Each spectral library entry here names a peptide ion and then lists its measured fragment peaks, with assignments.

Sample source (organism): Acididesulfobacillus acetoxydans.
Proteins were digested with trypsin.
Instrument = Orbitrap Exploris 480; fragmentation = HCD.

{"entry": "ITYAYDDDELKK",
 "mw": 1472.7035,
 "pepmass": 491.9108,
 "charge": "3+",
 "peaks": [[110.072,6],[129.103,23,"y1-H2O"],[130.087,4,"y1-NH3"],[136.076,100,"immonium Y"],[142.123,10],[147.114,9,"y1"],[175.120,4],[185.093,5],[187.145,25,"a2"],[200.141,14],[207.114,30],[215.140,11,"b2"],[228.136,6],[233.130,8],[235.109,15],[237.125,44],[242.636,4],[261.124,6],[265.120,17],[275.209,5,"y2"],[294.150,5],[336.156,7,"internal-TYA"],[347.206,8],[377.730,6],[388.293,4,"y3"],[409.729,21],[410.230,37],[414.254,5],[448.912,4],[449.239,3,"b4"],[464.252,4],[470.255,4],[475.132,4,"internal-DDDE"],[479.913,3],[484.266,22],[485.919,14],[513.245,14,"y8++"],[517.339,6,"y4"],[528.318,8],[530.329,3],[535.295,10],[548.765,11,"y9++"],[562.815,5],[597.351,10],[630.294,7,"y10++"],[632.379,6],[634.364,5],[642.355,4],[657.395,8],[669.336,4],[721.395,15],[722.397,18],[746.312,6],[747.402,12],[748.383,3],[755.448,14],[783.472,3],[818.448,5],[819.448,9],[855.421,4],[859.397,4],[862.422,29,"y7"],[1025.483,37,"y8"],[1096.522,30,"y9"]]}
ID confidence: secure

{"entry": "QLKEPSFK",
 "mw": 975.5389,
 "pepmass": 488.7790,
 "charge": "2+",
 "peaks": [[101.072,5,"a1"],[102.055,6,"immonium E"],[110.072,6],[113.072,8],[120.082,14,"immonium F"],[129.103,55,"y1-H2O"],[130.087,16,"y1-NH3"],[147.114,28,"y1"],[155.119,5],[175.120,6],[183.113,9],[196.145,14],[197.130,10],[200.140,50],[214.156,14,"a2"],[224.140,8,"b2-H2O"],[228.136,9],[242.151,5,"b2"],[294.182,12,"y2"],[353.221,3,"b3-NH3"],[368.205,7,"y6++"],[381.215,7,"y3"],[392.726,7],[400.235,4],[460.255,6,"y4-H2O"],[463.271,5],[464.255,8],[470.771,7],[471.264,10],[471.759,4],[478.269,45,"y4"],[479.774,95,"prec-H2O++"],[480.270,100,"prec-NH3++"],[481.281,7,"b4-H2O"],[482.263,20,"b4-NH3"],[556.328,7],[589.301,12,"y5-H2O"],[597.304,3],[607.311,12,"y5"],[620.324,12],[629.346,8],[648.342,4],[661.301,6],[666.357,5,"b6-NH3"],[685.366,30],[711.475,6],[717.401,5,"y6-H2O"],[731.367,4],[732.324,5],[735.406,30,"y6"],[749.365,39],[759.372,4],[760.376,4],[784.395,4],[785.434,8],[787.447,5],[808.434,9],[812.435,7,"b7-H2O"],[813.425,7,"b7-NH3"],[830.456,4],[848.484,6,"y7"],[855.415,3],[872.433,22],[888.436,4]]}
ID confidence: secure